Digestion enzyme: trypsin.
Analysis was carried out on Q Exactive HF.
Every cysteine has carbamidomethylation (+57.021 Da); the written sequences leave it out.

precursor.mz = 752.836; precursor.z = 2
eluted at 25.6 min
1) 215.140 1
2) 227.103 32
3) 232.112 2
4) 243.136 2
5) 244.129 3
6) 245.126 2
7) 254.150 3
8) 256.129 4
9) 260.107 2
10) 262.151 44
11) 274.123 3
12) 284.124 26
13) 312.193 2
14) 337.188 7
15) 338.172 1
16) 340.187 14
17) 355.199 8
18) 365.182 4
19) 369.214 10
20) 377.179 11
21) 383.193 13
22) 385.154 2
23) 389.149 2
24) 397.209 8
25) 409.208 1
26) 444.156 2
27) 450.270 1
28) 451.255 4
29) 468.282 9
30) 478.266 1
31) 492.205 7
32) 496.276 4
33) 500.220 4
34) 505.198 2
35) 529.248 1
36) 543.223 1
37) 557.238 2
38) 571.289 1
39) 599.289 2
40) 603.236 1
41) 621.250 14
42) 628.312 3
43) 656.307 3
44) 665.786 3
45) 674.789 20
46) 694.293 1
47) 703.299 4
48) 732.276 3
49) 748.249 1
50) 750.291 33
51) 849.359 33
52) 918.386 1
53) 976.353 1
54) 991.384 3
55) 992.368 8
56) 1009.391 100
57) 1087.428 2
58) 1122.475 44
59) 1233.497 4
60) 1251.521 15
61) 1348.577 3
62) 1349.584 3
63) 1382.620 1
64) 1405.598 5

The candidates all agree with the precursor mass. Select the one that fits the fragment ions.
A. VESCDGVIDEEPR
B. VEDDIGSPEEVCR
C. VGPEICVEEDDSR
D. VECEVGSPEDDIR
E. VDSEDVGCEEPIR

It's C: VGPEICVEEDDSR. Matching b and y ions: 3 for A, 2 for B, 18 for C, 3 for D and 3 for E.

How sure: 99%
Matched peaks: int(EI-CO) = 215.140, int(PE) = 227.103, int(CV-CO) = 232.112, int(EI) = 243.136, y2-NH3 = 245.126, b3 = 254.150, int(CV) = 260.107, y2 = 262.151, int(IC) = 274.123, int(GPE) = 284.124, int(PEI) = 340.187, a4 = 355.199, b4-H2O = 365.182, y3 = 377.179, b4 = 383.193, int(CVE) = 389.149, int(GPEI) = 397.209, a5 = 468.282, b5-H2O = 478.266, y4 = 492.205, b5 = 496.276, int(PEIC) = 500.220, y8(2+) = 505.198, int(PEICV) = 599.289, y5-H2O = 603.236, y5 = 621.250, a6 = 628.312, b6 = 656.307, y11-H2O(2+) = 665.786, y11(2+) = 674.789, y12-H2O(2+) = 694.293, y12(2+) = 703.299, y6-H2O = 732.276, y6 = 750.291, y7 = 849.359, y8-H2O = 991.384, y8-NH3 = 992.368, y8 = 1009.391, y9 = 1122.475, y10-H2O = 1233.497, y10 = 1251.521, y11 = 1348.577, y11 isotope = 1349.584, y12 = 1405.598